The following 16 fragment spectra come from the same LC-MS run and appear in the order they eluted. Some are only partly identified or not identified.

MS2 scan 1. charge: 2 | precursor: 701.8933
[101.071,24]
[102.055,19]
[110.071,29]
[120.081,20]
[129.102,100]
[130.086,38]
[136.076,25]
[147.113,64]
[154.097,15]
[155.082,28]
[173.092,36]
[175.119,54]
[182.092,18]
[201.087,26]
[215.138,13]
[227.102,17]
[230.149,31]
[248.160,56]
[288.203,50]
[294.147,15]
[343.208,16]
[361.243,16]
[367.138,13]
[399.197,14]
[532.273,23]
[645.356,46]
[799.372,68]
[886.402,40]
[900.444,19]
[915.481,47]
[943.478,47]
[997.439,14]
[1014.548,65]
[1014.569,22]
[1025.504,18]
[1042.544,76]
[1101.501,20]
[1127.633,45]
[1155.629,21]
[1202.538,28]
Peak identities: 129.102 y1-H2O | 1042.544 b9 | 1014.548 a9 | 147.113 y1 | 248.160 y2 | 915.481 a8 | 943.478 b8 | 1127.633 a10 | 130.086 y1-NH3 | 230.149 y2-H2O | 1155.629 b10 | 120.081 Imm-F | 1025.504 b9-NH3 | 227.102 b2-NH3 | 361.243 y3
Candidate peptides:
1. KN[+0.9840]ANRPNFVITK | weak
2. KNAN[+0.9840]RPNFVITK | very weak

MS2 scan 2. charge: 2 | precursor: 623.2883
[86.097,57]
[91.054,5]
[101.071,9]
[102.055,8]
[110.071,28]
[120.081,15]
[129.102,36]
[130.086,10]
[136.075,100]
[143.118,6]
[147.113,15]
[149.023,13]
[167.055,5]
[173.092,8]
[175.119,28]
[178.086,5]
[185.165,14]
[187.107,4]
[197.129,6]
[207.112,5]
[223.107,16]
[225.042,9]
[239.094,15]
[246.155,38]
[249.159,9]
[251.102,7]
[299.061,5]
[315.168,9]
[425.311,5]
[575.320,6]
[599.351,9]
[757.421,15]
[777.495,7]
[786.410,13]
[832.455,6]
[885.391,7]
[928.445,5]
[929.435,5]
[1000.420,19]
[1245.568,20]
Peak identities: no assignments
Candidate peptides: unknown

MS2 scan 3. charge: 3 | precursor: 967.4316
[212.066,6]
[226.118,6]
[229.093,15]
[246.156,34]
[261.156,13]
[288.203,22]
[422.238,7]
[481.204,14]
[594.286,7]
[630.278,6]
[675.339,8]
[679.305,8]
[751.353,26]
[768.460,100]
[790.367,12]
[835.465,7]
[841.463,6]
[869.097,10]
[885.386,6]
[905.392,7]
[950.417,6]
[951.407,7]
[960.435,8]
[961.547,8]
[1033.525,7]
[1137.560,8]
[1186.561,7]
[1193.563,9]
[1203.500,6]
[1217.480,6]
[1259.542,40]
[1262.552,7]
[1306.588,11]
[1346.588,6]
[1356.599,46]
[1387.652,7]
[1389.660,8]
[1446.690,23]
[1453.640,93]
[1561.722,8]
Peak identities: 1453.640 y12 | 1356.599 y11 | 1259.542 y10 | 790.367 y6 | 675.339 y5 | 905.392 y7 | 630.278 y10++
Candidate peptides:
1. VIQWC[+57.0215]TYHKDDPPPQEDDENKER selected as M+1 | moderate
2. VIQ[+0.9840]WC[+57.0215]TYHKDDPPPQEDDENKER | very weak
Protein match: S-phase kinase-associated protein 1 (G4VGF4)
Protein positions: 58-80

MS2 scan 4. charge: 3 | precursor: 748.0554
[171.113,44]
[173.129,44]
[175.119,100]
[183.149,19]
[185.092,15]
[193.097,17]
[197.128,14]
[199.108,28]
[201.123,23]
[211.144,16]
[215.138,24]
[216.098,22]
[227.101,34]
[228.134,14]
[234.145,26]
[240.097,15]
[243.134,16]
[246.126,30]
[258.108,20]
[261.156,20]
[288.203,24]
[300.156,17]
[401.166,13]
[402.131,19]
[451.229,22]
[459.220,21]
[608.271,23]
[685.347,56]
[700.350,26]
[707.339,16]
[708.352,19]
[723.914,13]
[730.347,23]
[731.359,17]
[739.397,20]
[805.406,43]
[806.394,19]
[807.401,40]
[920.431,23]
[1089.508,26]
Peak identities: 1089.508 y11 | 608.271 y6 | 459.220 y5-H2O | 707.339 y7
Candidate peptides:
1. KNETKDPILLSGTHVMEGSGK selected as M+1 | weak
2. KN[+0.9840]ETKDPILLSGTHVMEGSGK | very weak

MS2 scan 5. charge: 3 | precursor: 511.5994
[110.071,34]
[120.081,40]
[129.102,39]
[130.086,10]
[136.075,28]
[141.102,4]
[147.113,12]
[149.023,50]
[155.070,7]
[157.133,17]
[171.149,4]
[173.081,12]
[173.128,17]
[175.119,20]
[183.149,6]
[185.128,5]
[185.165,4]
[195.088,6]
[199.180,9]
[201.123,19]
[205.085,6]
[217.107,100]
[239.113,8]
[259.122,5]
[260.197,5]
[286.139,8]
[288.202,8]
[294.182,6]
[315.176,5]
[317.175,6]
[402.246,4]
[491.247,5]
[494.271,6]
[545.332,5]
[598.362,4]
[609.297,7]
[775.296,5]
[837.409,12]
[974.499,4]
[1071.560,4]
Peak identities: 129.102 y1-H2O | 110.071 Imm-H | 136.075 Imm-Y | 147.113 y1 | 130.086 y1-NH3 | 775.296 b8 | 545.332 y5 | 260.197 y2
Candidate peptides:
1. SSGHYGGELVADVLK selected as M+1 | strong
Protein match: 2-hydroxyacyl-CoA lyase 2 (A0A3Q0KBV0)
Protein positions: 32-46

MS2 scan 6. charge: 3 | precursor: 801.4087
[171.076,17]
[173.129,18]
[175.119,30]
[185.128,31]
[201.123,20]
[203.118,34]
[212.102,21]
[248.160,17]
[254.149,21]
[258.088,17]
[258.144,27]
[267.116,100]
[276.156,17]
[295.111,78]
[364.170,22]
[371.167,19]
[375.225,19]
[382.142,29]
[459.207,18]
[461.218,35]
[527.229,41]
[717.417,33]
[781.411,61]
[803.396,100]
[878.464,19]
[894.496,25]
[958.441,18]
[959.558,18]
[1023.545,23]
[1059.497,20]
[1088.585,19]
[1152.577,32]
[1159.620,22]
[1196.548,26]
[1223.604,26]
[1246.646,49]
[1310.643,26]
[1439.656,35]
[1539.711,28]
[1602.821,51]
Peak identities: 1439.656 b14-H2O | 185.128 b2 | 1539.711 b15-NH3 | 258.144 y2-H2O | 254.149 b3-H2O | 375.225 y3 | 276.156 y2
Candidate peptides:
1. ALSTPC[+57.0215]YTIAHNAGVNASVVVEK selected as M+1 | very weak
2. ALSTPC[+57.0215]YTIAHN[+0.9840]AGVNASVVVEK | very weak
3. ALSTPC[+57.0215]YTIAHNAGVN[+0.9840]ASVVVEK | very weak

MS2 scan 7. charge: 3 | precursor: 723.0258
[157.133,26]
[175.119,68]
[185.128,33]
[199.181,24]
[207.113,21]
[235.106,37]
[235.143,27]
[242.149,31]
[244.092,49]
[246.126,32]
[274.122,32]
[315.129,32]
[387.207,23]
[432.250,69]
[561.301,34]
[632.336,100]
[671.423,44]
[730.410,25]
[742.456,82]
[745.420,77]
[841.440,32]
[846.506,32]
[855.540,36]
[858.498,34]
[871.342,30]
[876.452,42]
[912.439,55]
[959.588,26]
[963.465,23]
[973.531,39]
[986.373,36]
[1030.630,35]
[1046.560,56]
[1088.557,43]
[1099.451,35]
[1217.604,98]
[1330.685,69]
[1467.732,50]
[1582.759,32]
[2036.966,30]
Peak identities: 632.336 y5 | 1217.604 y10 | 745.420 y6 | 1330.685 y11 | 432.250 y3 | 175.119 y1 | 1467.732 y12 | 244.092 internal QN[+0.9840] | 1088.557 y9 | 973.531 y8 | 561.301 y4 | 858.498 y7 | 185.128 internal LA | 1582.759 y13 | 242.149 b2 | 2036.966 y17-NH3 | 157.133 internal LA-CO | 963.465 y16++
Candidate peptides:
1. LQN[+0.9840]EVDHLEDDLLAEKER | moderate
2. LQNEVDHLEDDLLAEKER selected as M+1 | very weak
Protein match: Tropomyosin-1 (P42637)
Protein positions: 249-266

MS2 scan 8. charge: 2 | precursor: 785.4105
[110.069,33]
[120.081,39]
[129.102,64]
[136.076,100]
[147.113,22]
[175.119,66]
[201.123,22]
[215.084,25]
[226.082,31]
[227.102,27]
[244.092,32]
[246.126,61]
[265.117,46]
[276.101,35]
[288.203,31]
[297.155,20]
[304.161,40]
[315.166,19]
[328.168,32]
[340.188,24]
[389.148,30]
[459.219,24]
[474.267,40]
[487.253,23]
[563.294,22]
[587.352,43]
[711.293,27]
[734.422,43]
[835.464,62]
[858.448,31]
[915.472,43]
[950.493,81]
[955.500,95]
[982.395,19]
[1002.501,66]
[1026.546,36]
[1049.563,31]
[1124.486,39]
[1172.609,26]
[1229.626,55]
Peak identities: 955.500 y9 | 175.119 y1 | 1026.546 y10 | 858.448 y8 | 227.102 b2-NH3
Candidate peptides:
1. DKWLAPGGIIMPDR selected as M+1 | moderate

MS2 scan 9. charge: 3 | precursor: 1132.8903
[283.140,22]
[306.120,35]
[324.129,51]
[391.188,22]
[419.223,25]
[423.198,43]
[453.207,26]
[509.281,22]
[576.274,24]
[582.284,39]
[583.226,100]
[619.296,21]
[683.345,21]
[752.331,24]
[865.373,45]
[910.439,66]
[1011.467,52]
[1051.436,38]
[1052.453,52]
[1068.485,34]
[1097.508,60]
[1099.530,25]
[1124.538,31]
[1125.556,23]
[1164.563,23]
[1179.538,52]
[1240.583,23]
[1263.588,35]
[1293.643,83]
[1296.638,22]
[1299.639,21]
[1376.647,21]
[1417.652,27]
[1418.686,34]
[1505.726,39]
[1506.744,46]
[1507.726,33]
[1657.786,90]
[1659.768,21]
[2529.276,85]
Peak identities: 583.226 b5 | 1293.643 y12 | 1097.508 y10 | 1179.538 b10 | 324.129 b3 | 865.373 b8 | 423.198 b4 | 1505.726 y14 | 1051.436 b9 | 306.120 b3-H2O | 576.274 y5 | 283.140 internal PAN
Candidate peptides:
1. HGEVC[+57.0215]PANWKPNSATIKPDPVASLSYFSSVH selected as M+1 | strong
Protein match: Thioredoxin peroxidase (TPx-2, Q9Y0D3)
Protein positions: 164-194

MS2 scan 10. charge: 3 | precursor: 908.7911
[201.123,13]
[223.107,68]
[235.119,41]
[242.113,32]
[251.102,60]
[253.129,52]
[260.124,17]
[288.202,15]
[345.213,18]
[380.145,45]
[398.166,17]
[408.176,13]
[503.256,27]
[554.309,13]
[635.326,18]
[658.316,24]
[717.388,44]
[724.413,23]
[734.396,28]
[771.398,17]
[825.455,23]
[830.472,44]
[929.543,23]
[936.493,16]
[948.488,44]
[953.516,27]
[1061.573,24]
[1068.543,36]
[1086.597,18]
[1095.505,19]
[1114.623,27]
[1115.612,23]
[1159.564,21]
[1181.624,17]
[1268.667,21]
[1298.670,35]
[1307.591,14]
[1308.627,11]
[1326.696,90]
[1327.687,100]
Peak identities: 253.129 b3-H2O | 948.488 b9 | 1068.543 y9 | 734.396 b7 | 953.516 y8 | 1061.573 b10 | 724.413 y6 | 825.455 y7 | 1268.667 y11 | 635.326 b6 | 1181.624 y10 | 936.493 y8-NH3 | 288.202 y2 | 554.309 y4
Candidate peptides:
1. AAQNLHVVDIFSC[+57.0215]SLDQTGLHELR selected as M+1 | very strong

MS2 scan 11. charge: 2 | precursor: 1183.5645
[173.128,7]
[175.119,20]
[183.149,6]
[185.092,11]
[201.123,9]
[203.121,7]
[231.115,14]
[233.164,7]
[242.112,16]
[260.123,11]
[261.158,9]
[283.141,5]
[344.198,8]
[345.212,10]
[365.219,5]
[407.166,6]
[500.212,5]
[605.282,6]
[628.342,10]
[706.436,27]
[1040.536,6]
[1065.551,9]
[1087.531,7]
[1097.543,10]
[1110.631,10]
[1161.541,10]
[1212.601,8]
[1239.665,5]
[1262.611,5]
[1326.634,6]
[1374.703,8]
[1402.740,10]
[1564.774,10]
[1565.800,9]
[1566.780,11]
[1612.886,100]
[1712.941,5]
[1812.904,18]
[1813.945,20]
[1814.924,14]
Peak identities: 231.115 b2 | 1161.541 y11 | 344.198 b3 | 203.121 a2 | 605.282 y5
Candidate peptides:
1. VMLFLGGPC[+57.0215]TQGP[+15.9949]GMVVDDDLK selected as M+1 | weak
2. VMLFLGGPC[+57.0215]TQGPGM[+15.9949]VVDDDLK selected as M+1 | very weak

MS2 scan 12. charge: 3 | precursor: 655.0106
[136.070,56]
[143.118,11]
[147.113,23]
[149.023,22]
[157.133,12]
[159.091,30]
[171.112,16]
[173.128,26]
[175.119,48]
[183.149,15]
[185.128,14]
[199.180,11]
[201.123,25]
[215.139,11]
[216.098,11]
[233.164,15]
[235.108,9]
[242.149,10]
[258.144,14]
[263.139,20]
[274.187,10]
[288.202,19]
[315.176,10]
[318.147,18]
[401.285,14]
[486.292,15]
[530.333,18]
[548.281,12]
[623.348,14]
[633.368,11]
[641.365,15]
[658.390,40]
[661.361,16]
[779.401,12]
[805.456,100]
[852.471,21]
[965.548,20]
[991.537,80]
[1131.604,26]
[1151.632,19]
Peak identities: 201.123 y2-NH3 | 147.113 y1 | 852.471 b8-H2O
Candidate peptides:
1. SSILNLLESNPETQAFAK selected as M+1 | very weak

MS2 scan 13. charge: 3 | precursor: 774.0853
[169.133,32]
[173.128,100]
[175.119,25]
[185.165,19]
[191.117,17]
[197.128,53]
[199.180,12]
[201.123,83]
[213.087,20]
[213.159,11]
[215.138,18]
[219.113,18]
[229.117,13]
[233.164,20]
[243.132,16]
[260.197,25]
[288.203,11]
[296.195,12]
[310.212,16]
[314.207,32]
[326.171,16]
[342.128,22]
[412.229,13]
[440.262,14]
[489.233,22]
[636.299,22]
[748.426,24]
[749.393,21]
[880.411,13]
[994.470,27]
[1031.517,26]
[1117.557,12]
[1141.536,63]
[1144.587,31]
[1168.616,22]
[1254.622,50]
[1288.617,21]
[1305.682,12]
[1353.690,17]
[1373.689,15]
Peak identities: 173.128 a2 | 201.123 b2 | 314.207 b3 | 260.197 y2 | 748.426 y6 | 489.233 internal PDLY | 1168.616 y10 | 326.171 internal PDL | 296.195 b3-H2O | 1305.682 y11
Candidate peptides:
1. SLLVTSSDVIHSFSVPDLYIK | strong

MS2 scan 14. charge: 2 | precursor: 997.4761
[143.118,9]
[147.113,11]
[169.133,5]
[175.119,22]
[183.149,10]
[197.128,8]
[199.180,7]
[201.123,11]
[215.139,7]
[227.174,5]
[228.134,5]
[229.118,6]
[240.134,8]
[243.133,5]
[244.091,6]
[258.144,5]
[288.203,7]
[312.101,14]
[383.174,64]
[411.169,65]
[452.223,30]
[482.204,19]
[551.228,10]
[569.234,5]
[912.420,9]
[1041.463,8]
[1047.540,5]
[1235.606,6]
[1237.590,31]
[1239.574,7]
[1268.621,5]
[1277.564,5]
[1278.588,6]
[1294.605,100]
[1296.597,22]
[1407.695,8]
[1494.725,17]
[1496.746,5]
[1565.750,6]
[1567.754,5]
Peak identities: 1294.605 y11 | 1237.590 y10 | 452.223 y3 | 175.119 y1 | 1494.725 y13 | 201.123 internal SI | 912.420 y7 | 240.134 internal VAS-H2O | 1407.695 y12 | 197.128 internal PV | 1041.463 y8 | 229.118 internal VE | 1565.750 y14 | 169.133 internal PV-CO | 1277.564 y11-NH3 | 258.144 internal VAS
Candidate peptides:
1. C[+57.0215]PAVASIGPVETMLDYNR selected as M+1 | very strong
Protein match: Mitochondrial-processing peptidase subunit beta (A0A3Q0KC72)
Protein positions: 447-464

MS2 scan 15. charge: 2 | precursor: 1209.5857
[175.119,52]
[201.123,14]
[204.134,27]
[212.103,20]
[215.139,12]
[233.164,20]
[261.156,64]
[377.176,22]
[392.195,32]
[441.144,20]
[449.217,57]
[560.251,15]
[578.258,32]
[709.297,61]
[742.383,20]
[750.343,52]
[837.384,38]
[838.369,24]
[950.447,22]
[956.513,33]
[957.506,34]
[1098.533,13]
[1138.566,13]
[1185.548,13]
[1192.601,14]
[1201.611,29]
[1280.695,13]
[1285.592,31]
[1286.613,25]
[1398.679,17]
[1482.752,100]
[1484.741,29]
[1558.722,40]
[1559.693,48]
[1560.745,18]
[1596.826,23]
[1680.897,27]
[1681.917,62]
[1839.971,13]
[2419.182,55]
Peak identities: 261.156 b2 | 750.343 y6 | 175.119 y1 | 1558.722 y13 | 837.384 y7 | 1285.592 y11 | 950.447 y8 | 377.176 y3 | 233.164 a2 | 1398.679 y12
Candidate peptides:
1. LFADANNIC[+57.0215]LTSFISPFESDR selected as M+1 | moderate
2. LFADAN[+0.9840]NIC[+57.0215]LTSFISPFESDR | very weak
Protein match: Putative adenylsulfate kinase (G4VMD4)
Protein positions: 94-114

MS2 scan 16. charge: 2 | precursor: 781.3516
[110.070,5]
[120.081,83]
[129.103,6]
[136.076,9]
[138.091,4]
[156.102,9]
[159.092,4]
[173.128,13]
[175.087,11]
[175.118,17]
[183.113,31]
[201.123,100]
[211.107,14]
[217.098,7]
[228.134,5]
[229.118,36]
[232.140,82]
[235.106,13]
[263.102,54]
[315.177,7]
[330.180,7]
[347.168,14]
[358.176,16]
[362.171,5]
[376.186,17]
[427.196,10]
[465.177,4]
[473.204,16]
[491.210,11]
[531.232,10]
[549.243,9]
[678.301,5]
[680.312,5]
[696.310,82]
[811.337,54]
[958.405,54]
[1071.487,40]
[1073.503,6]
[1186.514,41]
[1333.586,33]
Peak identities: 201.123 a2 | 120.081 Imm-F | 232.140 y2 | 696.310 y5 | 958.405 y7 | 811.337 y6 | 263.102 internal FD | 1186.514 y9 | 1071.487 y8 | 229.118 b2 | 1333.586 y10 | 175.118 y1 | 376.186 b3 | 358.176 b3-H2O | 473.204 b4-H2O | 347.168 y3 | 211.107 b2-H2O | 235.106 internal FD-CO | 491.210 b4 | 531.232 y4-H2O | 549.243 y4 | 362.171 internal VFD | 678.301 y5-H2O | 159.092 Imm-W | 465.177 internal DFW[+15.9949]
Candidate peptides:
1. EVFDLFDFW[+15.9949]DGR | strong

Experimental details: Source organism: Schistosoma mansoni. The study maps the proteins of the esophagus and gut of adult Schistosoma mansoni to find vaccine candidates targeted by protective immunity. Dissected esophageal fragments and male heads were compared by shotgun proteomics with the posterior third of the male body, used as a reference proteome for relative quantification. Sample details: material: male posterior third (back end); time: adult, 45 days after mouse infection; sex: male. The peptides result from digestion with trypsin.